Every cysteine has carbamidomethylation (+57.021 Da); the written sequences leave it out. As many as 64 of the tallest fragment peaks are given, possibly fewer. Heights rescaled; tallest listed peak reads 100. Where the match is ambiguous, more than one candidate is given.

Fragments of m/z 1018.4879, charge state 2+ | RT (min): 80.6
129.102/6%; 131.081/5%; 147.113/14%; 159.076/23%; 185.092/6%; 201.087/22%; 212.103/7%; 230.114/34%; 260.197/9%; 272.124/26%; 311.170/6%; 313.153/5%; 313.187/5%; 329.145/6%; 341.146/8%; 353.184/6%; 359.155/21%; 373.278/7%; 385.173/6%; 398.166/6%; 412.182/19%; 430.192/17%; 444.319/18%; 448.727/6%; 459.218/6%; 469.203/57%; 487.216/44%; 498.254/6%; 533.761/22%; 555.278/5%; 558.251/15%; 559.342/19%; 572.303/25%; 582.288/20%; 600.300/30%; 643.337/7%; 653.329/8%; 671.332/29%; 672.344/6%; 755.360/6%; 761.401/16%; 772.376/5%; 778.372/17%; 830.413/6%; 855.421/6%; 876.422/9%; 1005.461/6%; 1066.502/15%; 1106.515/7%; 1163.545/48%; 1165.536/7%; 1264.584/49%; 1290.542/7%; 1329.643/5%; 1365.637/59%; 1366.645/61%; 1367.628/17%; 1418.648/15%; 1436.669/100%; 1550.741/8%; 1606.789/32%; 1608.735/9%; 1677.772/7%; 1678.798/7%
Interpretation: SAAEAGIATTGTEDSDDALLK (prob. 99%)
Mods: none
Calculated mass: 2034.9593 Da
Precursor error: +0.9 ppm
Explained intensity: 82%
Bonds covered: 18 of 20
Residues whose order the peaks leave open: S1-A2, S15-D16
Fragment ions: 1436.669 y14 | 1366.645 y13 isotope | 1365.637 y13 | 469.203 b6-H2O | 1264.584 y12 | 1163.545 y11 | 487.216 b6 | 230.114 b3 | 1606.789 y16 | 600.300 b7 | 671.332 b8 | 272.124 internal AAE | 572.303 a7 | 159.076 b2 | 201.087 internal AE | 359.155 b4 | 582.288 b7-H2O | 559.342 y5 | 412.182 b5-H2O | 444.319 y4 | 430.192 b5 | 761.401 y7 | 1418.648 y14-H2O | 147.113 y1 | 260.197 y2 | 876.422 y8 | 341.146 b4-H2O | 653.329 b8-H2O | 212.103 b3-H2O | 643.337 a8 | 373.278 y3 | 1106.515 y10 | 329.145 internal AEAG | 1005.461 y9 | 459.218 a6 | 855.421 b10-H2O | 830.413 y17-H2O++ | 129.102 y1-H2O | 772.376 b9 | 313.187 internal AGIA | 131.081 a2

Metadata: Material from Homo sapiens was analysed. Sample conditions: method: Q Exactive, LC-MS/MS. Precursors were fragmented using HCD.